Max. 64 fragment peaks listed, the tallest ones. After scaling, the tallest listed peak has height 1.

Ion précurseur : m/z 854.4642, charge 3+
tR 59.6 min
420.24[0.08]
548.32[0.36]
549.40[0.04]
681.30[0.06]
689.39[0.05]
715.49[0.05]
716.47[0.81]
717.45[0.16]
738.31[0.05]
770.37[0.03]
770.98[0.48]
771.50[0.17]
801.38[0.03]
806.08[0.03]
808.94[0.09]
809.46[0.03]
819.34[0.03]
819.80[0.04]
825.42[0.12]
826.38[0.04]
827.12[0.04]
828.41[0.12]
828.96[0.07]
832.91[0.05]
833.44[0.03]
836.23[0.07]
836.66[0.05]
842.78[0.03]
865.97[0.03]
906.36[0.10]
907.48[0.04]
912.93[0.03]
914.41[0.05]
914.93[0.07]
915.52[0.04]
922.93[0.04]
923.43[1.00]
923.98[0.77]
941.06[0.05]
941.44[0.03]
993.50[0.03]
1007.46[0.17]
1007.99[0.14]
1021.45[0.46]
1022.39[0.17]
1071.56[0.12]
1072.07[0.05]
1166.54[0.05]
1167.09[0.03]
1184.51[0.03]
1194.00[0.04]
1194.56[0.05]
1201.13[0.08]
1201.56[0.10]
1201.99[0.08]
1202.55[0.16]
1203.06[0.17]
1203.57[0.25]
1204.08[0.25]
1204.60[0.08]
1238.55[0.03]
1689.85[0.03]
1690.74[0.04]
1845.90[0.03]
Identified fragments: 923.43 is b11++, 716.47 is y4, 770.98 is y8++, 1021.45 is b7, 548.32 is y2, 1007.46 is b13++, 1022.39 is b7 M+1, 717.45 is y4 M+1, 1071.56 is y14++, 828.41 is y9++, 906.36 is b6, 808.94 is b9++, 420.24 is b1, 681.30 is b3, 689.39 is y7++, 1166.54 is b8-H2O, 738.31 is b4, 941.06 is y12++, 914.41 is b11-H2O++, 549.40 is y2 M+1, 907.48 is b6 M+1, 1184.51 is b8, 912.93 is y11++, 865.97 is b10++, 1845.90 is b11
ID: (+304.21)-DNFGPAN(+0.98)YK(+304.21)NDPAPK(+304.21), 98%
PTMs: a TMTpro tag on the N-terminus, deamidation on N7, a TMTpro tag on K9 and a TMTpro tag on K15
Elemental formula: C97[13C]21H180N22[15N]6O34
Calculated mass: 2560.3743 Da
Bonds covered: 10 of 14
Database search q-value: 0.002
Taxon: Streptomyces formicae
Precursor neutral mass: 2560.371 Da

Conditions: The sample was taken from Streptomyces formicae. The sample: material: whole-cell biomass; medium: SFM agar; time: 5 days growth. Peptides were generated by digestion with trypsin. Setup: Orbitrap Eclipse, CID. Expect fragment mass errors of up to 0.5 m/z.